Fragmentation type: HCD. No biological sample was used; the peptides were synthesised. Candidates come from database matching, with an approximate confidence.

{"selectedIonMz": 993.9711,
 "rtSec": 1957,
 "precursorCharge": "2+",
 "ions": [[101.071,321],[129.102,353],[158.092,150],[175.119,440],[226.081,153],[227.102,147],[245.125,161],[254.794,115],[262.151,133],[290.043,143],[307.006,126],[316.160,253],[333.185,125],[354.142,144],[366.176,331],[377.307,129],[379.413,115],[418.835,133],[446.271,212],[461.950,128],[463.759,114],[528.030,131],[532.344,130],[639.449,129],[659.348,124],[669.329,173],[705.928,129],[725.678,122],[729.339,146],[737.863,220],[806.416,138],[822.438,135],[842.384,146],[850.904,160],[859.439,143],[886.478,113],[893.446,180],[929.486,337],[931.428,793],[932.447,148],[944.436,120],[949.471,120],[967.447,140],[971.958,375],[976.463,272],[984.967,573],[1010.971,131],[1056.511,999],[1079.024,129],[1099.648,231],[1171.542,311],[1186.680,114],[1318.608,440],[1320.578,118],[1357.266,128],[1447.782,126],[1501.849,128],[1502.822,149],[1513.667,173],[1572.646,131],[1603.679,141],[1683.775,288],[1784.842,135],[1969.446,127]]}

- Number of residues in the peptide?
  Residue count: 17.

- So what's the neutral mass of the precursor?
  The value is 1985.928 Da, the product of (m/z − 1.00728) and 2.

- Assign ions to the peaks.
  - 175.119: y_1 +R
- 262.151: y_2 +S
- 333.185: y_3 +A
- 446.271: y_4 +L
- 806.416: y_7 +TC(cam)V
- 893.446: y_8 +S
- 1056.511: y_9 +Y
- 1171.542: y_10 +D
- 1318.608: y_11 +F
- 737.863: y_12(2+) +R
- 850.904: y_14(2+) +PE
- 669.329: b_6
- 931.428: b_8 +FD
- 158.092: y_1-17
- 245.125: y_2-17
- 316.160: y_3-17
- 729.339: y_12-17(2+)
- 1683.775: y_14-17
- 842.384: y_14-17(2+)
- 366.176: b_4-18
- 984.967: precursor-18(2+)
- 227.102: int(PE)
- 101.071: imm Q

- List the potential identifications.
  ASQPERFDYSTC(cam)VLASR
Chance of being right: 99%
Runners-up: none in contention

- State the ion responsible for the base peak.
  For m/z 1056.511, the assignment is y_9: the last 9 residues (YSTCVLASR), charge 1+.

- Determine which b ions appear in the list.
  b6 and b8.

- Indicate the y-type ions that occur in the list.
  y1, y2, y3, y4, y7, y8, y9, y10, y11, y12 and y14.

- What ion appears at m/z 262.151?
  m/z 262.151 represents y_2, namely the last 2 residues (SR), charge 1+.